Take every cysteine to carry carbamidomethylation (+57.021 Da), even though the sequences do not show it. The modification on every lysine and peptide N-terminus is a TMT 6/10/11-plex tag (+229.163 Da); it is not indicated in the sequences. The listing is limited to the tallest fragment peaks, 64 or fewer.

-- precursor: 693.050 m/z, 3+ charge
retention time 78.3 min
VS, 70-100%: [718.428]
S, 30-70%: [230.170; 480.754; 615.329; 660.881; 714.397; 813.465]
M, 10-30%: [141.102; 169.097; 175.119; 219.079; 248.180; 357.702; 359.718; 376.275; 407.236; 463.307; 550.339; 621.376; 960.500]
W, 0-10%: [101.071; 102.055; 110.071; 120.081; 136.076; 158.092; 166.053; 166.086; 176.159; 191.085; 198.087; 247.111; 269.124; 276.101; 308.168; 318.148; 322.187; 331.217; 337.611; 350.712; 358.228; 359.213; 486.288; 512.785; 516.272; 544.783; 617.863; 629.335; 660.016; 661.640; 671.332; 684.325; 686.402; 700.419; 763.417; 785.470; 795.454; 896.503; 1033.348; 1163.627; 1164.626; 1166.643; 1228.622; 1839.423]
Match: QQEVVM[Oxidation]AGASLPASSK - 0.99
Calculated monoisotopic mass: 2076.1291 Da
Share of listed intensity explained: 61%
Backbone bonds with an ion: 11 of 15
Protein: Golgi resident protein GCP60 (Acbd3, Q8BMP6)
Protein positions: 304-319
Organism: Mus musculus
Neutral mass: 2076.128 Da
Residues whose order the peaks leave open: A7-L11
Labelled peaks: 101.071 is imm Q, 102.055 is imm E, 141.102 is int PA-CO, 169.097 is int PA, 191.085 is int M[Oxidation]A-CO, 219.079 is int M[Oxidation]A, 230.170 is intact tag, 247.111 is int VM[Oxidation], 276.101 is int M[Oxidation]AG, 318.148 is int VM[Oxidation]A, 350.712 is y5-H2O(2+), 358.228 is b1, 359.718 is y5(2+), 376.275 is y1, 463.307 is y2, 486.288 is b2, 550.339 is y3, 615.329 is b3, 621.376 is y4, 686.402 is a4, 700.419 is y5-H2O, 714.397 is b4, 718.428 is y5, 785.470 is a5, 795.454 is b5-H2O, 813.465 is b5, 896.503 is b6-CH4SO, 960.500 is b6, 1228.622 is b10-H2O

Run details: Source organism: Mus musculus. Digestion protease: trypsin. Instrument and fragmentation method: Q Exactive, HCD.